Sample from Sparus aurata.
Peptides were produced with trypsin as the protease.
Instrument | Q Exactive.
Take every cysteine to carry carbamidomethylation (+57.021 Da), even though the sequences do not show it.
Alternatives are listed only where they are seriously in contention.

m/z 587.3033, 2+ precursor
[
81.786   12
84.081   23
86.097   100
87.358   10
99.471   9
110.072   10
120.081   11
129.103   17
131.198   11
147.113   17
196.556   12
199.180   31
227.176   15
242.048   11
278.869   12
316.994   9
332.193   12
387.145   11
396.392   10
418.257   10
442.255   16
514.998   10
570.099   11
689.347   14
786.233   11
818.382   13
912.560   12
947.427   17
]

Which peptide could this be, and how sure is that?
LLEELEDGQK (prob. 99%)

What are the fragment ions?
84.081 = Imm-K-NH3, 86.097 = Imm-L/I, 129.103 = y1-H2O, 147.113 = y1, 199.180 = a2, 227.176 = b2, 332.193 = y3, 689.347 = y6, 818.382 = y7, 947.427 = y8

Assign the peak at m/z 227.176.
The ion at m/z 227.176 is b2, corresponding to the first 2 residues (LL), charge 1+.